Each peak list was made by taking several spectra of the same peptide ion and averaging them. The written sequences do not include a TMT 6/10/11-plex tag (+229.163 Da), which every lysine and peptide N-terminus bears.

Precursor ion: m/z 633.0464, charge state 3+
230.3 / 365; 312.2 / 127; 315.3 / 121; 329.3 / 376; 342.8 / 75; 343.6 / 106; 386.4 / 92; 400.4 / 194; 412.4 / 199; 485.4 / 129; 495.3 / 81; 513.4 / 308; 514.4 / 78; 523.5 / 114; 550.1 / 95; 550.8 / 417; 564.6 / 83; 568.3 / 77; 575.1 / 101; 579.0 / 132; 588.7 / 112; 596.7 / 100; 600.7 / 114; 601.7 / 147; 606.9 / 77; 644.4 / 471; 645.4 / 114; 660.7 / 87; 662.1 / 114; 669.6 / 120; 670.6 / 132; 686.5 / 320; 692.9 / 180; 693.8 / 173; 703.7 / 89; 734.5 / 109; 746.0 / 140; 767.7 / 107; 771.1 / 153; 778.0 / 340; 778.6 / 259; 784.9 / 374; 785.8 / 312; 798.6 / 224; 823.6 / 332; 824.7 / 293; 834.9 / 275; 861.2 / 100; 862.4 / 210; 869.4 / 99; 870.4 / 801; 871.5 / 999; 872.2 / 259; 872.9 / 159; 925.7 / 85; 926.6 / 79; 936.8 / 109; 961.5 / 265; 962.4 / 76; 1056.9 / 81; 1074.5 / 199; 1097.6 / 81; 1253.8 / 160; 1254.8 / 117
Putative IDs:
1. IGIMPGYIHKPGR, secure
Chemical formula: C82[13C]8H147N21[15N]2O19S | Calculated mass: 1896.1173 Da | Intensity explained: 43% | Bond coverage: 11 of 12 | Order not shown by the fragments: P11-G12
Marked peaks: 312.2 y3-NH3, 315.3 a1, 329.3 y3, 400.4 b2, 412.4 y5^2+, 485.4 a3, 513.4 b3, 514.4 b3 M+1, 550.8 y7^2+, 579.0 y8^2+, 644.4 b4, 645.4 b4 M+1, 686.5 y4, 692.9 y10^2+, 778.0 y12^2+, 784.9 b10^2+, 798.6 b6, 823.6 y5, 862.4 b12^2+, 936.8 y6, 961.5 b7, 962.4 b7 M+1, 1253.8 y9, 1254.8 y9 M+1

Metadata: The sample analysed here came from Zea mays. Fragmented using CID. Expect fragment mass errors of up to 0.5 m/z.